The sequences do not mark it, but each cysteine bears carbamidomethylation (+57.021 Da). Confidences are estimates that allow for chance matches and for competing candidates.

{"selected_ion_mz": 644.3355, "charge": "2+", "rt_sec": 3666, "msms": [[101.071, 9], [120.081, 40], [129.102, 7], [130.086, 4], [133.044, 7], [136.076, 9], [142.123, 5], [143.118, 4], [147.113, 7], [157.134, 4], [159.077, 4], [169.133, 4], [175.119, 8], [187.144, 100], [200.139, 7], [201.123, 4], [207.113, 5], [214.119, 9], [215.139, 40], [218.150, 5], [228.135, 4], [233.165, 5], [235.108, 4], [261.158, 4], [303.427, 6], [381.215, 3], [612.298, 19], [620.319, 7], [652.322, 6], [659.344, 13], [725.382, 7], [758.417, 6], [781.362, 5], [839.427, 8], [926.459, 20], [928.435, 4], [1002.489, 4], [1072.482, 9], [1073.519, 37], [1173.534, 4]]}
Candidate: TLFSNLGSSYAK
Estimated confidence: very strong, 99%
Close rivals: none close
Modified residues: none; Chemical formula: C58H90N14O19; Share of listed intensity explained: 77%; Bonds covered: 8 of 11; Protein: Protein FAM3D (Fam3d, P97805); Location: 159-170; Organism: Mus musculus; Order taken from the database: T1-L2, G7-S9
Identified fragments: 187.144 (a2), 120.081 (immonium F), 215.139 (b2), 1073.519 (y10), 926.459 (y9), 612.298 (y6), 659.344 (b6-NH3), 136.076 (immonium Y), 839.427 (y8), 725.382 (y7), 129.102 (y1-H2O), 147.113 (y1), 200.139 (y2-H2O), 233.165 (int LF-CO), 207.113 (int FS-CO), 218.150 (y2), 201.123 (y2-NH3), 235.108 (int FS), 228.135 (int NL), 130.086 (y1-NH3), 261.158 (int LF), 381.215 (y3)

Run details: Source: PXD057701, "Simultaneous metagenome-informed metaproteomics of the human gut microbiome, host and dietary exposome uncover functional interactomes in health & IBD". Species in the dataset: Homo sapiens and Mus musculus. Enzyme used for proteolysis: trypsin. The spectra were recorded with HCD fragmentation.